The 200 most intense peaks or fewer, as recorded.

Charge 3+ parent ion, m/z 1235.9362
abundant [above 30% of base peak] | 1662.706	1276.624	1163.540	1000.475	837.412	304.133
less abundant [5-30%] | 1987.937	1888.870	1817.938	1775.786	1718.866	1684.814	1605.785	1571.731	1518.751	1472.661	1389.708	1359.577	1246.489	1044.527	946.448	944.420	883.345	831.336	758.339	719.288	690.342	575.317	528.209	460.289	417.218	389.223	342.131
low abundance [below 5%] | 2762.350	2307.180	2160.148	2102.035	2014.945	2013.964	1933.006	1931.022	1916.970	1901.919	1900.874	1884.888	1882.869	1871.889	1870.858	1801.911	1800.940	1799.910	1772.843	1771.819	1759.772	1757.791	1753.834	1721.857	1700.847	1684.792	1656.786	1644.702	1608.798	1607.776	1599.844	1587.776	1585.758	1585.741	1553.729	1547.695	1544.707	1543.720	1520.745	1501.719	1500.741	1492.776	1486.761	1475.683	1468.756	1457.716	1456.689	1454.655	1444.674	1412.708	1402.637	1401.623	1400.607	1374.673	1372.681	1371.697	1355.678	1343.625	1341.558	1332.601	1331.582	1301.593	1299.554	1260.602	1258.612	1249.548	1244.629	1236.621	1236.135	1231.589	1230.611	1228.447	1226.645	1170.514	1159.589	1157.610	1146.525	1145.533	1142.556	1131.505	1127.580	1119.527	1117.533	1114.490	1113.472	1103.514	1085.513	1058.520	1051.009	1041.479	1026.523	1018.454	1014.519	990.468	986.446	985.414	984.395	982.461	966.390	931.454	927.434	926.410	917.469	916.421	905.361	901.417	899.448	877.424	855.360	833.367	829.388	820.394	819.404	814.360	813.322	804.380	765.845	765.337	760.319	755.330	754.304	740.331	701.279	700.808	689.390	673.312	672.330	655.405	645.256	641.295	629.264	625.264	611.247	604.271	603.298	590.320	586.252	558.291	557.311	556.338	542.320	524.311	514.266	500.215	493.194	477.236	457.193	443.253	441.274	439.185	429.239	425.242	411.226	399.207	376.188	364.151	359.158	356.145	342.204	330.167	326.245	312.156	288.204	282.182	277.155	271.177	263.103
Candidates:
  TMAIPDEWPEETFDLIVLSELLYYFDDATLR - 0.99
Mods: none | Formula: C172H253N35O54S | Calculated mass: 3704.7848 Da | Intensity explained: 72% | Cleavages seen: 24 of 30 | Protein: Trans-aconitate 2-methyltransferase (tam1, A0ABY3YT96) | Residues whose order the peaks leave open: T1-A3, D6-E7, F13-D14, A28-T29, L30-R31
Fragment annotation: 288.20 -> y(2), 460.29 -> y(4), 575.32 -> y(5), 690.34 -> y(6), 837.41 -> y(7), 1000.48 -> y(8), 1163.54 -> y(9), 1276.62 -> y(10), 1389.71 -> y(11), 1518.75 -> y(12), 1605.79 -> y(13), 1718.87 -> y(14), 1817.94 -> y(15), 1931.02 -> y(16), 304.13 -> b(3), 417.22 -> b(4), 514.27 -> b(5), 758.34 -> b(7), 944.42 -> b(8), 1041.48 -> b(9), 1170.51 -> b(10), 1299.55 -> b(11), 1400.61 -> b(12), 1662.71 -> b(14), 1775.79 -> b(15), 1888.87 -> b(16), 1987.94 -> b(17), 271.18 -> y(2)-NH3, 557.31 -> y(5)-H2O, 558.29 -> y(5)-NH3, 672.33 -> y(6)-H2O, 673.31 -> y(6)-NH3, 819.40 -> y(7)-H2O, 982.46 -> y(8)-H2O, 1145.53 -> y(9)-H2O, 1258.61 -> y(10)-H2O, 1371.70 -> y(11)-H2O, 1372.68 -> y(11)-NH3, 1500.74 -> y(12)-H2O, 1501.72 -> y(12)-NH3, 1587.78 -> y(13)-H2O, 1700.85 -> y(14)-H2O, 1799.91 -> y(15)-H2O, 399.21 -> b(4)-H2O, 740.33 -> b(7)-H2O, 926.41 -> b(8)-H2O, 1644.70 -> b(14)-H2O, 1757.79 -> b(15)-H2O, 1870.86 -> b(16)-H2O, 389.22 -> a(4), 916.42 -> a(8), 263.10 -> internal-FD, 277.16 -> internal-LY, 282.18 -> internal-AIP, 312.16 -> internal-LSE-H2O, 326.25 -> internal-LIV, 330.17 -> internal-LSE, 342.13 -> internal-PDE, 342.20 -> internal-DLI, 356.15 -> internal-PEE, 364.15 -> internal-TFD, 376.19 -> internal-FDL, 429.24 -> internal-VLSE, 441.27 -> internal-DLIV, 443.25 -> internal-LSEL, 457.19 -> internal-PEET, 477.24 -> internal-TFDL, 493.19 -> internal-ETFD, 528.21 -> internal-PDEW, 625.26 -> internal-PDEWP, 719.29 -> internal-PEETFD, 754.30 -> internal-PDEWPE

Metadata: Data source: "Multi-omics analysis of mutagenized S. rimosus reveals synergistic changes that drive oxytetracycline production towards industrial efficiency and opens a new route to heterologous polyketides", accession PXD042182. Organism of origin: Streptomyces rimosus subsp. rimosus. Conditions of this sample: material: cells. Digestion: trypsin. The mass spectrometer was Q Exactive HF. Charge deconvolution was applied to those fragments whose charge was readable.